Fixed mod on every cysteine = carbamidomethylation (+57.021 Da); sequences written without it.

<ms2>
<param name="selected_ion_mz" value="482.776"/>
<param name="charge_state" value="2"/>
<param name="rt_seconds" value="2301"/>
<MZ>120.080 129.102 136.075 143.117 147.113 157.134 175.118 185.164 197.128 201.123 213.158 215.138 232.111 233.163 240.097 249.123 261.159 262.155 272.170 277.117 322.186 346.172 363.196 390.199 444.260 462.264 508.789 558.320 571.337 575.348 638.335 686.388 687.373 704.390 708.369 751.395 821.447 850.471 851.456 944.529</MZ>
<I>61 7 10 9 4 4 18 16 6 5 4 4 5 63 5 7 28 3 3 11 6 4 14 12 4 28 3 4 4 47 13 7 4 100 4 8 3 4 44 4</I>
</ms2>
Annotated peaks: 704.390 -> y6; 233.163 -> a2; 120.080 -> F immonium; 575.348 -> y5; 851.456 -> y7; 462.264 -> y4; 261.159 -> b2; 175.118 -> y1; 185.164 -> int IV-CO; 363.196 -> y3; 390.199 -> b3; 277.117 -> int FE; 249.123 -> int FE-CO; 201.123 -> int VT; 213.158 -> int IV; 558.320 -> y5-NH3; 346.172 -> y3-NH3
Proposed peptides:
1) IFEIVTSR - secure
Protein: WD repeat-containing protein wdr-5.1 (wdr-5.1, Q17963)
Neutral mass: 963.537 Da
Order not fixed by the main ion series: T6-S7

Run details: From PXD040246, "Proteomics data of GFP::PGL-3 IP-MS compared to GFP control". The sample originates from Caenorhabditis elegans. Proteolysis was carried out with trypsin. The instrument was Orbitrap Exploris 480, and the fragmentation method was HCD.